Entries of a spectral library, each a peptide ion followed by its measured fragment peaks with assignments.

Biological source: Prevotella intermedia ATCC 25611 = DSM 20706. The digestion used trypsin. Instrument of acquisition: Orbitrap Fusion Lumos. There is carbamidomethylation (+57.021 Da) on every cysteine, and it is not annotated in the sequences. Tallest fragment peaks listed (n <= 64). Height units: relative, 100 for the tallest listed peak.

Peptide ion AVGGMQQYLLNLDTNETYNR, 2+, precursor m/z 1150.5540
110.0709 | 22; 143.1175 | 8 (a2); 175.1186 | 12 (y1); 211.1187 | 11; 239.1138 | 9; 240.0977 | 6; 246.0908 | 8 (int GGM); 257.1241 | 10 (int QQ)
260.1064 | 10 (int MQ); 285.1556 | 8 (b4); 289.1615 | 12 (y2); 292.1290 | 14 (int QY); 317.1280 | 12 (int GMQ); 340.1976 | 16; 362.1823 | 7; 374.1490 | 13 (int GGMQ)
396.1879 | 8; 403.1612 | 10; 416.1959 | 10 (b5); 437.2870 | 21; 445.1869 | 9 (int GMQQ); 447.2709 | 10; 452.2253 | 11 (y3); 465.2820 | 21
516.2491 | 6; 544.2552 | 10 (b6); 553.2727 | 29 (y4); 665.2723 | 6; 672.3146 | 13 (b7); 682.3156 | 11 (y5); 796.3564 | 10 (y6); 823.4471 | 7
834.3863 | 8; 834.8876 | 10; 835.3795 | 15 (b8); 897.4047 | 71 (y7); 938.4709 | 12; 977.4904 | 7; 1012.4317 | 51 (y8); 1118.5825 | 13
1125.5155 | 41 (y9); 1203.4894 | 7; 1210.5894 | 7; 1222.5349 | 17 (y10-17); 1239.5590 | 100 (y10); 1298.6951 | 7; 1331.6210 | 6; 1335.6195 | 11 (y11-17)
1352.6418 | 87 (y11); 1360.7131 | 6; 1361.7217 | 7; 1362.6976 | 10; 1465.7260 | 67 (y12); 1476.7339 | 6; 1477.7212 | 10; 1612.7753 | 6
1628.7869 | 53 (y13); 1667.7668 | 11; 1739.8281 | 11 (y14-17); 1756.8474 | 20 (y14); 1771.8850 | 11; 1834.9034 | 8; 1835.8984 | 13; 1884.8999 | 7 (y15)
ID confidence: 0.99

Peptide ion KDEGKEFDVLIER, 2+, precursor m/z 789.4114
101.1068 | 7 (a1); 120.0804 | 6 (F immonium); 129.1017 | 57; 148.8907 | 8; 148.8969 | 6; 148.9031 | 7; 148.9091 | 12; 148.9158 | 16
148.9301 | 19; 148.9367 | 15; 148.9428 | 6; 148.9490 | 5; 173.1279 | 11; 175.1184 | 48 (y1); 186.1233 | 13 (int GK); 226.1179 | 18 (b2-18)
227.1020 | 7 (b2-17); 244.1288 | 20 (b2); 274.1869 | 8; 304.1613 | 17 (y2); 355.1603 | 12 (b3-18); 373.1706 | 17 (b3); 416.1549 | 6; 417.2449 | 15 (y3)
426.1984 | 5; 430.1922 | 9 (b4); 530.3289 | 22 (y4); 558.2873 | 32 (b5); 575.3177 | 5; 629.3967 | 66 (y5); 658.8431 | 13 (y11-18(2+)); 659.3446 | 25
667.8500 | 20 (y11(2+)); 668.3513 | 21 (y11(2+) 13C); 669.3195 | 14 (b6-18); 687.3312 | 11 (b6); 716.8580 | 6; 725.3631 | 26 (y12(2+)); 725.8644 | 33 (y12(2+) 13C); 744.4240 | 28 (y6)
749.3929 | 7; 771.9012 | 6; 772.3871 | 6; 780.4062 | 22 (p-18(2+)); 780.9029 | 46 (p-17(2+)); 791.4082 | 12; 891.4907 | 61 (y7); 949.4228 | 15 (b8)
953.4699 | 6; 1002.5239 | 9 (y8-18); 1020.5339 | 100 (y8); 1048.4889 | 7 (b9); 1100.5388 | 10; 1148.6239 | 18 (y9); 1149.6299 | 20 (y9 13C); 1161.5667 | 8 (b10)
1205.6503 | 46 (y10); 1206.4999 | 7; 1206.6520 | 49 (y10 13C); 1316.6877 | 7 (y11-18); 1334.6886 | 28 (y11); 1335.6934 | 35 (y11 13C); 1449.7167 | 22 (y12); 1450.7212 | 33 (y12 13C)
ID confidence: 0.99

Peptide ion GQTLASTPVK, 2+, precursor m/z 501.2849
84.0441 | 6 (Q-17 immonium); 84.0805 | 7 (K-17 immonium); 86.0961 | 23 (L/I immonium); 101.0708 | 3 (Q immonium); 110.0711 | 3; 120.0805 | 4; 129.0656 | 17; 129.1019 | 35 (y1-18)
130.0859 | 9 (y1-17); 136.0755 | 9; 141.0655 | 9; 147.1126 | 27 (y1); 152.0339 | 7; 158.0922 | 5 (a2); 169.0605 | 42 (b2-17); 169.1335 | 7 (int PV-28)
175.1188 | 4; 186.0871 | 67 (b2); 187.1439 | 12 (int TL-28); 197.1282 | 9 (int PV); 199.1805 | 4; 215.1387 | 9 (int TL); 241.1295 | 3; 242.1134 | 3
246.1812 | 5 (y2); 252.0975 | 6; 269.1243 | 19 (b3-18); 270.1083 | 11 (b3-17); 280.1656 | 4; 287.1349 | 23 (b3); 313.1504 | 3; 325.2222 | 3 (y3-18)
337.1868 | 14; 343.2338 | 57 (y3); 354.2134 | 6; 355.1974 | 6; 358.2213 | 4 (y7(2+)); 365.1823 | 5; 382.2086 | 4 (b4-18); 399.7388 | 5 (y8-18(2+))
436.2186 | 3; 444.2814 | 14 (y4); 453.2450 | 3 (b5-18); 454.7643 | 5; 455.2605 | 3; 456.2450 | 4; 463.7684 | 4 (y9-18(2+)); 475.2536 | 5
478.2661 | 4; 483.2729 | 4; 483.7673 | 17; 492.2795 | 6 (p-18(2+)); 531.3129 | 28 (y5); 566.3248 | 3; 584.3391 | 4 (y6-18); 602.3500 | 100 (y6)
659.3834 | 3; 682.3509 | 3; 715.4337 | 49 (y7); 772.4433 | 5; 774.4116 | 6; 798.4719 | 5 (y8-18); 816.4810 | 86 (y8); 890.4063 | 4
ID confidence: 0.99

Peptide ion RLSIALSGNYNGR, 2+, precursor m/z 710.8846
93.4658 | 1; 95.6823 | 2; 105.5988 | 2; 110.0707 | 3; 112.0432 | 2; 112.0866 | 4 (R-17 immonium); 112.3767 | 2; 113.7387 | 2
125.7009 | 2; 129.1018 | 15; 129.9710 | 2; 130.0860 | 5; 135.1053 | 2; 136.0753 | 9 (Y immonium); 147.1124 | 6; 157.1083 | 7 (y1-18)
158.0920 | 5 (y1-17); 173.8358 | 3; 175.1183 | 10 (y1); 178.2449 | 11; 225.1711 | 6; 233.2840 | 3; 329.1559 | 6 (y3-17); 362.0312 | 3
470.3085 | 4 (b4); 541.3452 | 5 (b5); 541.6906 | 3; 599.2306 | 4; 623.2841 | 3 (y5); 623.8305 | 3 (b12(2+)); 628.1730 | 4; 654.4307 | 5 (b6)
683.4562 | 4; 693.3661 | 4; 695.8832 | 4; 696.3824 | 5; 701.8797 | 20 (p-18(2+)); 702.3735 | 100 (p-17(2+)); 767.3447 | 4 (y7); 776.4331 | 5
883.4747 | 4; 912.5264 | 10 (b9); 947.5730 | 6; 948.5744 | 7; 950.6104 | 4; 951.4612 | 9 (y9); 973.5027 | 4; 1075.5857 | 4 (b10)
1151.5675 | 9 (y11); 1189.6300 | 4 (b11); 1246.6466 | 6 (b12); 1264.6598 | 16 (y12); 1361.7062 | 8
ID confidence: 0.99

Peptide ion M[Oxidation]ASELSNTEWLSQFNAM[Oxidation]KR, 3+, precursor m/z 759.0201
110.0709 | 28; 120.0806 | 14 (F immonium); 127.0863 | 19; 129.1019 | 66; 130.0860 | 10; 136.0754 | 30; 147.1125 | 17; 155.0811 | 18 (b2-64)
159.0914 | 43 (W immonium); 175.1188 | 24 (y1); 178.2485 | 9; 183.1492 | 9; 186.1233 | 9; 191.0846 | 84 (a2); 202.0813 | 9 (int SN); 211.1440 | 10
216.0985 | 9 (int NT); 217.0815 | 13 (int SE); 219.0796 | 70 (b2); 233.1641 | 9; 261.1571 | 17; 272.1732 | 13; 303.2137 | 9 (y2); 306.1102 | 11 (b3)
373.2191 | 15; 417.1457 | 11 (b4-18); 417.1747 | 9 (int TEW); 499.2485 | 18 (y8(2+)); 521.2832 | 9 (y4); 635.3292 | 26 (y5); 648.8281 | 16 (y10(2+)); 718.3987 | 15 (y6-64)
736.8669 | 10; 738.0208 | 12; 751.4037 | 10; 763.8698 | 11 (y12(2+)); 782.3973 | 28 (y6); 821.4042 | 18; 832.4156 | 14 (y14-64(2+)); 846.4583 | 18 (y7-64)
856.4091 | 12; 864.4125 | 35 (y14(2+)); 910.4495 | 17 (y7); 920.9542 | 21 (y15(2+)); 933.4904 | 47 (y8-64); 944.4669 | 10; 953.4836 | 9; 969.4857 | 10
976.9669 | 10 (y16-17(2+)); 985.9755 | 15; 996.9931 | 13 (y17-64(2+)); 997.4899 | 100 (y8); 1024.5089 | 11; 1028.9924 | 30 (y17(2+)); 1037.5245 | 10; 1039.5253 | 19
1046.5743 | 19 (y9-64); 1069.5022 | 9; 1110.5703 | 43 (y9); 1121.5972 | 9; 1122.5951 | 10; 1232.6483 | 20 (y10-64); 1282.6163 | 9; 1296.6501 | 35 (y10)
ID confidence: 0.99